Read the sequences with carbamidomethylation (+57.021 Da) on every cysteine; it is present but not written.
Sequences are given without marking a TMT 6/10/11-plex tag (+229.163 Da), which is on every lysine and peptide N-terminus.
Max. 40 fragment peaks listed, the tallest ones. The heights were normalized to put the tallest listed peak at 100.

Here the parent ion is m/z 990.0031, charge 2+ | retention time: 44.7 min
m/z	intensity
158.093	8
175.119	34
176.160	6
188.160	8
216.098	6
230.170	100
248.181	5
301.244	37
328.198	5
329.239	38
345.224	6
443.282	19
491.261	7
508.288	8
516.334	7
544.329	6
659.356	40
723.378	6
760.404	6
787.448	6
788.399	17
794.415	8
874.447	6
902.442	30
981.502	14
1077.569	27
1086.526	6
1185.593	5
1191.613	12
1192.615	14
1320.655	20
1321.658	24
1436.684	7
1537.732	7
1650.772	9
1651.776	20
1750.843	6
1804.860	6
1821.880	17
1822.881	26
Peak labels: 175.119 = y1 +R | 345.224 = y3 +GI | 508.288 = y4 +Y | 723.378 = y6 +SQ | 794.415 = y7 +A | 1077.569 = y10 +PSV | 1191.613 = y11 +N | 1320.655 = y12 +E | 1650.772 = y15 +NTD | 329.239 = b1 +V | 443.282 = b2 +N | 544.329 = b3 +T | 659.356 = b4 +D | 788.399 = b5 +E | 902.442 = b6 +N | 1086.526 = b8 +PS | 1185.593 = b9 +V | 158.093 = y1-NH3 | 328.198 = y3-NH3 | 491.261 = y4-NH3 | 301.244 = a1 | 516.334 = a3 | 760.404 = a5 | 874.447 = a6 | 216.098 = internal NT | 230.170 = tag ion | 1192.615 = y11 13C | 1321.658 = y12 13C
Hits:
1) VNTDENPSVASQYGIR, probability 99%
Monoisotopic mass: 1977.9959 Da; Error: -2.1 ppm; Backbone bonds with an ion: 12 of 15; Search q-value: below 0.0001; Species: Synechococcus elongatus

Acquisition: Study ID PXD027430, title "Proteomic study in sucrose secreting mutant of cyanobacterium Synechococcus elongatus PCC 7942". The sample is from Synechococcus elongatus PCC 7942 = FACHB-805. Sample details: strain: PCC 7942. Proteins were cut into peptides with trypsin. MS used: Q Exactive HF.